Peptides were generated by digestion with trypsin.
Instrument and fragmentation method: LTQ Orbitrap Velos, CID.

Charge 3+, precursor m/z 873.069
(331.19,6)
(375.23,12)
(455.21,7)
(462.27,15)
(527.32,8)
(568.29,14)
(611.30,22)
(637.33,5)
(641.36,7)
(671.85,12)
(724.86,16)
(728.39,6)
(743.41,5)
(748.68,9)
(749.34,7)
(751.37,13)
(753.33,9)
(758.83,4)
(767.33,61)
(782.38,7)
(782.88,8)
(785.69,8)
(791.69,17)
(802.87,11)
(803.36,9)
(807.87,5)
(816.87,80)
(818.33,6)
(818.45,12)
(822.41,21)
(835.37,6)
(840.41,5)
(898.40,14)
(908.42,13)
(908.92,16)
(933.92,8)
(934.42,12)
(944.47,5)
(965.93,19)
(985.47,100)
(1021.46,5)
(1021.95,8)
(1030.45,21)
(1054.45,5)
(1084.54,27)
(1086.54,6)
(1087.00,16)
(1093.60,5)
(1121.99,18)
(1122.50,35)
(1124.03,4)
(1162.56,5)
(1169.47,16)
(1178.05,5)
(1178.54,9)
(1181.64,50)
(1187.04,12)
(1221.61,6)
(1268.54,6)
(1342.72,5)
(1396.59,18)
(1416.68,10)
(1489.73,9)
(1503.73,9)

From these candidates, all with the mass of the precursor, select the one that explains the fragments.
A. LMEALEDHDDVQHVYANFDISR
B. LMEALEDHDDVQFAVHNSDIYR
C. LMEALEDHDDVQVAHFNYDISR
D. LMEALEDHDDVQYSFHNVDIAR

LMEALEDHDDVQHVYANFDISR, labeled A. Matched b and y ions per candidate: 25 for A, 14 for B, 16 for C and 13 for D.

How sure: almost certain, 99%
Ion assignments: 375.23 is y3 +ISR, 637.33 is y5 +FD, 751.37 is y6 +N, 822.41 is y7 +A, 985.47 is y8 +Y, 1084.54 is y9 +V, 1221.61 is y10 +H, 611.30 is y10^2+, 724.86 is y12^2+ +VQ, 782.38 is y13^2+ +D, 908.42 is y15^2+ +HD, 965.93 is y16^2+ +D, 1030.45 is y17^2+ +E, 1087.00 is y18^2+ +L, 748.68 is y19^3+ +A, 1187.04 is y20^2+ +E, 791.69 is y20^3+, 835.37 is y21^3+ +M, 1054.45 is b9, 1169.47 is b10 +D, 1268.54 is b11 +V, 1396.59 is b12 +Q, 767.33 is b13^2+ +H, 816.87 is b14^2+ +V, 898.40 is b15^2+ +Y, 933.92 is b16^2+ +A, 1121.99 is b19^2+ +NFD, 1178.54 is b20^2+ +I, 807.87 is b14-18^2+, 782.88 is y13^2+ isotope, 908.92 is y15^2+ isotope, 934.42 is b16^2+ isotope, 1122.50 is b19^2+ isotope